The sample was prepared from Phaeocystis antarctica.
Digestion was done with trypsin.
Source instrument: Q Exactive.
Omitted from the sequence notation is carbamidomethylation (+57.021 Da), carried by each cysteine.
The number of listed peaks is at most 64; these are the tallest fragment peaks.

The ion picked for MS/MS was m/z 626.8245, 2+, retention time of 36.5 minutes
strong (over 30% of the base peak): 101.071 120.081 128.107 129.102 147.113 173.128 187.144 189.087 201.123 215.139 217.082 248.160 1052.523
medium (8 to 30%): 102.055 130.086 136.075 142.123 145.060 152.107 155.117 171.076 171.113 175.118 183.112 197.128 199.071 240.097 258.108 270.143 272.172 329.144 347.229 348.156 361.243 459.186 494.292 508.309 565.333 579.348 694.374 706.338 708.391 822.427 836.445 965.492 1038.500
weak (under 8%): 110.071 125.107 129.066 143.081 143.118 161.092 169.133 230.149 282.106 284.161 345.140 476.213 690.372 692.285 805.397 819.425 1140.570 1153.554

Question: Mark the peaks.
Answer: 147.11 [y1 +K], 248.16 [y2 +T], 361.24 [y3 +I], 508.31 [y4 +F], 579.35 [y5 +A], 708.39 [y6 +E], 836.45 [y7 +Q], 965.49 [y8 +E], 1052.52 [y9 +S], 201.12 [b2 +VT], 129.10 [y1-18], 130.09 [y1-17], 230.15 [y2-18], 819.43 [y7-17], 183.11 [b2-18], 270.14 [b3-18], 173.13 [a2], 161.09 [int(TS-28)], 171.08 [int(TS-18)], 187.14 [int(IT-28)], 189.09 [int(TS)], 197.13 [int(IT-18)], 199.07 [int(SE-18)], 215.14 [int(IT)], 217.08 [int(SE)], 240.10 [int(EQ-18)], 258.11 [int(EQ)], 329.14 [int(QEA)], 345.14 [int(SEQ)], 348.16 [int(EAF)], 476.21 [int(QEAF)], 101.07 [immonium Q], 102.06 [immonium E], 120.08 [immonium F]

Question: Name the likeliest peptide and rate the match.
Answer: VTSEQEAFITK, 99%

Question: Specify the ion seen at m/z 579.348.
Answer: m/z 579.348 is identified as y5, representing the last 5 residues (AFITK), charge 1+.

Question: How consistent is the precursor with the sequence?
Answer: Calculation gives m/z 626.8246, hence an error of -0.2 ppm.

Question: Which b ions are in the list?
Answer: b2.